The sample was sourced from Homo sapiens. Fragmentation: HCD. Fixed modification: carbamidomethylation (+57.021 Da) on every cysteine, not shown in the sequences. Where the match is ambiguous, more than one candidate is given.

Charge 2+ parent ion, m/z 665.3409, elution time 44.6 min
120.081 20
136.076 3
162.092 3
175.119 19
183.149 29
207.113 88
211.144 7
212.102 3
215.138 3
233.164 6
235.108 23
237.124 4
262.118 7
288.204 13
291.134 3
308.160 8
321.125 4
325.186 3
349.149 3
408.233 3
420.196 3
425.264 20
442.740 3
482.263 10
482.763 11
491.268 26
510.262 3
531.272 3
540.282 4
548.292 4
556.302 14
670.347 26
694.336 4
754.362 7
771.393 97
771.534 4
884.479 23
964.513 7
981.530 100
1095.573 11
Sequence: SFNPITNMHLR [99%]
Molecular formula: C58H92N18O16S | Theoretical neutral mass: 1328.6659 Da | Precursor mass error: +1.0 ppm | Matched intensity: 92% | Bond coverage: 9 of 10 | Order not shown by the fragments: S1-F2
Peak annotations: 175.119: y_1; 288.204: y_2; 425.264: y_3; 556.302: y_4; 670.347: y_5; 771.393: y_6; 884.479: y_7; 442.740: y_7++; 981.530: y_8; 491.268: y_8++; 1095.573: y_9; 548.292: y_9++; 235.108: b_2; 349.149: b_3; 408.233: y_3-NH3; 754.362: y_6-NH3; 964.513: y_8-NH3; 482.263: y_8-H2O++; 207.113: a_2; 183.149: internal PI-CO; 211.144: internal PI; 212.102: internal NP; 215.138: internal IT; 262.118: internal FN; 325.186: internal NPI; 694.336: internal PITNMH; 120.081: F immonium; 482.763: y_8-H2O++ isotope